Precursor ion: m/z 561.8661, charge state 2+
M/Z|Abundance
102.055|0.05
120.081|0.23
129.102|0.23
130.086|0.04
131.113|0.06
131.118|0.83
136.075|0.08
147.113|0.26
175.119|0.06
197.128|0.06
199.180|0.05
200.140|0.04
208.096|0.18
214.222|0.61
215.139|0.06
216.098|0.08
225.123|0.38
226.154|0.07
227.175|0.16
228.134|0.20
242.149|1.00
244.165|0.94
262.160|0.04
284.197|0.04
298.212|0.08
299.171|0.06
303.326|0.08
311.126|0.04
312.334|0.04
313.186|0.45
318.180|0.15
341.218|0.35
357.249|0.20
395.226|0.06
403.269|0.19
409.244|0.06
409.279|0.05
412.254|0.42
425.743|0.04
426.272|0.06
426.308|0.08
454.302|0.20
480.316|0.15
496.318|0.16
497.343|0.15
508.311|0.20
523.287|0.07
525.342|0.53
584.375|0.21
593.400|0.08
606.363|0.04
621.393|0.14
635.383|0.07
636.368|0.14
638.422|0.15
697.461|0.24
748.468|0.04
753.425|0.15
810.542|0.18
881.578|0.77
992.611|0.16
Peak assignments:
147.113 → y1
244.165 → y2
357.249 → y3
584.375 → y5
697.461 → y6
810.542 → y7
881.578 → y8
242.149 → b2
313.186 → b3
426.272 → b4
129.102 → y1-H2O
130.086 → y1-NH3
226.154 → y2-H2O
992.611 → y9-NH3
225.123 → b2-NH3
409.244 → b4-NH3
635.383 → b6-H2O
636.368 → b6-NH3
748.468 → b7-H2O
199.180 → LI-CO internal
200.140 → IN-CO internal
227.175 → LI internal
228.134 → IN internal
298.212 → ALI internal
341.218 → LIN internal
412.254 → ALIN internal
454.302 → LINL internal
Proposed peptide: LQALINLLPK (prob. 0.99)
PTMs: none | Elemental formula: C53H95N13O13 | Protein match: Phosphoglycerate kinase (pgk, B9L8C3) | Residues: 207-216 | Neutral mass: 1121.718 Da | Order not fixed by the main ion series: L1-Q2, N6-L7

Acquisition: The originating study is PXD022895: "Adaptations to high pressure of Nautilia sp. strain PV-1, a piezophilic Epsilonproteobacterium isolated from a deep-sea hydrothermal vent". Origin (species): Nautilia sp. PV-1. Sample conditions: strain: PV-1; material: cells; genome: NZ_CP026530. Digestion: trypsin. Note that the instrument was Q Exactive HF.